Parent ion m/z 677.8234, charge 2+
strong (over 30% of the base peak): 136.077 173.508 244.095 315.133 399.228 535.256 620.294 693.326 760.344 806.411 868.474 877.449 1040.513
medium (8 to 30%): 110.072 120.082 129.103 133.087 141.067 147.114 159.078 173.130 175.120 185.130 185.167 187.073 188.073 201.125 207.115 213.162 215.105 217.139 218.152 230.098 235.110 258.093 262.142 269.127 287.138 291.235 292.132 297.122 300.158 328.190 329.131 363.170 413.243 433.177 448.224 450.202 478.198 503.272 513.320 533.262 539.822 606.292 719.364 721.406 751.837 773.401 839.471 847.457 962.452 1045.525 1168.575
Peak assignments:
| m/z | ion |
|---|---|
| 147.114 | y_1+ |
| 262.142 | y_2+ |
| 448.224 | y_3+ |
| 535.256 | y_4+ |
| 606.292 | y_5+ |
| 693.326 | y_6+ |
| 806.411 | y_7+ |
| 877.449 | y_8+ |
| 1040.513 | y_9+ |
| 1168.575 | y_11+ |
| 187.073 | b_2+ |
| 244.095 | b_3+ |
| 315.133 | b_4+ |
| 478.198 | b_5+ |
| 129.103 | y_1-H2O+ |
| 297.122 | b_4-H2O+ |
| 159.078 | a_2+ |
| 287.138 | a_4+ |
| 450.202 | a_5+ |
| 173.130 | internal LS-CO |
| 185.130 | internal AL |
| 201.125 | internal LS |
| 207.115 | internal AY-CO |
| 235.110 | internal AY |
| 292.132 | internal GAY |
| 363.170 | internal GAYA |
| 136.077 | immonium Y |
Proposed sequence: ADGAYALSASWDK - almost certain
Modified residues: none; Chemical formula: C60H87N15O21; Precursor mass error: +9.0 ppm; Intensity explained: 56%; Bonds covered: 11 of 12; Organism: Saccharomyces cerevisiae; Neutral mass: 1353.632 Da; Order not fixed by the main ion series: A1-D2

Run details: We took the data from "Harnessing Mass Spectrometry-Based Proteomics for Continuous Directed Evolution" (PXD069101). Organism(s): Saccharomyces cerevisiae. Sample details: method: nano C18 LC, Orbitrap Fusion DDA, label-free. Proteins were cut into peptides with trypsin. Note that fragmentation was by HCD.